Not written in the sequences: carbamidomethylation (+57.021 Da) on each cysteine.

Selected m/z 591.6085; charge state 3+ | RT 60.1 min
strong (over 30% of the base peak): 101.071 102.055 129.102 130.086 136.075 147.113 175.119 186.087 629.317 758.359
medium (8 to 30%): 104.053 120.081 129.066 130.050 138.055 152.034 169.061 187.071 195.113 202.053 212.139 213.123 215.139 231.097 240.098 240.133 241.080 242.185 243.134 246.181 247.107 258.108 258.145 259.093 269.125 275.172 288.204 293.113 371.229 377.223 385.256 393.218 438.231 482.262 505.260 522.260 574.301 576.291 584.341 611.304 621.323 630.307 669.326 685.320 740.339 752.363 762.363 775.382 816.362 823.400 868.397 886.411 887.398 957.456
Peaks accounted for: 147.11 = y1 +K, 246.18 = y2 +V, 393.22 = y3 +M(ox), 522.26 = y4 +E, 685.32 = y5 +Y, 816.36 = y6 +M, 887.40 = y7 +A, 242.19 = b2 +KL, 371.23 = b3 +E, 629.32 = b5 +EE, 758.36 = b6 +E, 886.41 = b7 +Q, 957.46 = b8 +A, 129.10 = y1-H2O, 130.09 = y1-NH3, 621.32 = y5-CH4SO, 752.36 = y6-CH4SO, 823.40 = y7-CH4SO, 482.26 = b4-H2O, 611.30 = b5-H2O, 740.34 = b6-H2O, 868.40 = b7-H2O, 101.07 = immonium Q, 102.06 = immonium E, 104.05 = immonium M, 136.08 = immonium Y
ID: KLEEEEQAMYEM(ox)VK, 95%; KLEEEEQAM(ox)YEMVK, 5%
Positional isomers that this scan does not fully resolve.
Modifications: oxidation on M12 | Molecular formula: C75H121N17O28S2 | Monoisotopic mass: 1771.8008 Da | Cleavages seen: 11 of 13 | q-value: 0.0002 | Protein match: LEM domain-containing protein 2 (LEMD2, Q8NC56) | Protein positions: 403-416 | Taxon: Homo sapiens | Neutral mass: 1771.804 Da | Residues the ladder does not order: K1-L2

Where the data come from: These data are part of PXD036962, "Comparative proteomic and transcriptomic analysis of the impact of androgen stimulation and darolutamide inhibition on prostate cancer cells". The sample was sourced from Homo sapiens. Sample conditions: strain: VCaP; material: prostate cancer cell line. The protease used was trypsin. Instrument = Q Exactive Plus; fragmentation = HCD.